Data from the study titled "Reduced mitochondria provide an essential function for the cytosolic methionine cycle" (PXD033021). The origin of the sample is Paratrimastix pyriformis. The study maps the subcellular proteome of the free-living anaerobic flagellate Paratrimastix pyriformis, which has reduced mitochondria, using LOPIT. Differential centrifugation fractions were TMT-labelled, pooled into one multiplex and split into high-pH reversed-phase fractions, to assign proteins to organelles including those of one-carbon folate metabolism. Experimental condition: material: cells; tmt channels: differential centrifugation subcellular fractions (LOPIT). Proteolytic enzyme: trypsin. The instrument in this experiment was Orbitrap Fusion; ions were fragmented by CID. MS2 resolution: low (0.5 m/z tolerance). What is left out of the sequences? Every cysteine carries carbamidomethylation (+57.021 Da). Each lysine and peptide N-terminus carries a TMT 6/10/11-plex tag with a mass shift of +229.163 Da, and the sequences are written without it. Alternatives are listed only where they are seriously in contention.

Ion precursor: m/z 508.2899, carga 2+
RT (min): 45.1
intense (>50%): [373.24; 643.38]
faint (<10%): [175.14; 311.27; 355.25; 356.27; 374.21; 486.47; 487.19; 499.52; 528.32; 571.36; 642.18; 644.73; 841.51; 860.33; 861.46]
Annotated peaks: {"y1 +R": 175.14, "y3 +PT": 373.24, "b3 +ALN": 528.32, "b4 +D": 643.38, "b6 +PT": 841.51, "parent-18^2": 499.52, "y3 isotope": 374.21}
Proposed peptides:
#1 ALNDPTR	95%
Chemical formula: C40[13C]4H75N12[15N]O14; Precursor mass error: -0.8 ppm; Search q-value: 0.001; Source protein: Stalled ribosome sensor GCN1-like HEAT repeats region domain-containing protein (PAPYR_2126, A0ABQ8UUW6); Residues: 668-674; Taxon: Paratrimastix pyriformis; Observed mass: 1014.565 Da; Residues the ladder does not order: A1-N3, P5-T6